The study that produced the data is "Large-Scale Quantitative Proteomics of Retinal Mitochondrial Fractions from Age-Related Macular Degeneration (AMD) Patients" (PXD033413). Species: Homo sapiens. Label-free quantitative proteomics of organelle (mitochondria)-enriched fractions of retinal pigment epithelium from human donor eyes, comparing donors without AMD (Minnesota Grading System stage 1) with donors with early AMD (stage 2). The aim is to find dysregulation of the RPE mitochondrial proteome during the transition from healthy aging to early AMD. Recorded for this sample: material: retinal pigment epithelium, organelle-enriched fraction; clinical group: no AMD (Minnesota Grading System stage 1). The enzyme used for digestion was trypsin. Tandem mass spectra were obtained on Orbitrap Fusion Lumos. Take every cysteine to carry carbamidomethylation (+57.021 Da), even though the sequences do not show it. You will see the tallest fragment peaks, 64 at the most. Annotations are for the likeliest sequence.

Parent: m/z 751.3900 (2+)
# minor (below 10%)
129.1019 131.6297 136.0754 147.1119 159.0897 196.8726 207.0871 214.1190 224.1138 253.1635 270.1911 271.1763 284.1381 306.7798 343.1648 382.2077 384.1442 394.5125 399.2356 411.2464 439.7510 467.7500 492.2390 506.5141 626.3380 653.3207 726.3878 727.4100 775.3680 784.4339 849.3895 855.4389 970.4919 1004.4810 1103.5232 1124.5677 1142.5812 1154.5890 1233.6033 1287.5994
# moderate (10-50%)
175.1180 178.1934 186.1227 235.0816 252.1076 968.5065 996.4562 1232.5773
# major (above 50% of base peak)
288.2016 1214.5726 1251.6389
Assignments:
mz,ion
175.1180,y1
288.2016,y2
775.3680,y6
1004.4810,y8
1103.5232,y9
1232.5773,y10
270.1911,b2
399.2356,b3
727.4100,b6
784.4339,b7
970.4919,b8
1214.5726,b10
271.1763,y2-NH3
253.1635,b2-NH3
382.2077,b3-NH3
159.0897,imm W
Proposed sequence: LREVQTGWEDLR
Chance of being right: 99%
Runners-up: n/a
Mods: none; Chemical formula: C65H104N20O21; Monoisotopic mass: 1500.7685 Da; Mass error: -2.0 ppm; Explained intensity: 46%; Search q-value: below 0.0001; Source protein: Spectrin beta chain, non-erythrocytic 2 (SPTBN2, O15020); Order not shown by the fragments: L1-R2, Q5-T6, E9-D10